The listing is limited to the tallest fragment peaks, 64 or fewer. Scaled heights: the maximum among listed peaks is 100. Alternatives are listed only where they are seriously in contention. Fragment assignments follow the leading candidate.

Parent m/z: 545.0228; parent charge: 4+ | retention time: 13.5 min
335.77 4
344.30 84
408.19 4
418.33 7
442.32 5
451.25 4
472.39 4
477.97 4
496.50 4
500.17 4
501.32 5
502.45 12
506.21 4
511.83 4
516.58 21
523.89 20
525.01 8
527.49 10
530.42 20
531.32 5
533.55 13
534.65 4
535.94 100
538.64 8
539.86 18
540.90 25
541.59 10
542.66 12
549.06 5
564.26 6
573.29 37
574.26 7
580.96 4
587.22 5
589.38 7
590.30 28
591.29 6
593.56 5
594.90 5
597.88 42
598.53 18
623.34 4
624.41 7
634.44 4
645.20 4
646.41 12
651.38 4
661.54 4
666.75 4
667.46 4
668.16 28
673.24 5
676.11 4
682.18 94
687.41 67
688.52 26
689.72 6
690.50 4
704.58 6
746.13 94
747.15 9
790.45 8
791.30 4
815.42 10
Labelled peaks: 418.33 y4, 590.30 y6 +GD, 687.41 y7 +P, 344.30 y7^2, 815.42 y8 +K, 535.94 y15^3, 573.29 b5, 597.88 b10^2, 646.41 b11^2 +P, 682.18 b12^2 +A, 746.13 b13^2 +K, 574.26 b5 iso1, 591.29 y6 iso1, 688.52 y7 iso1
Putative peptide: DVSRDTRYSNPAKPGDTAAR
Confidence: secure
Elemental formula: C89H145N31O33 | Error: -0.0 ppm | Organism: Caenorhabditis elegans | Observed mass: 2176.062 Da | Stretches of unproven order: D1-D5, T6-N10, G15-D16, T17-R20

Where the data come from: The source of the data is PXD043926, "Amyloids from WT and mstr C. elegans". The analysed material came from Caenorhabditis elegans. Recorded for this sample: strain: N2; genotype: wild type; material: whole worms; time: young adult; extract: amyloid enrichment (water-recovered, NaCl-precipitated insoluble fraction). Proteolytic enzyme: trypsin. These are HCD spectra acquired on Orbitrap Fusion Lumos. Fragment m/z values are accurate only to about 0.5.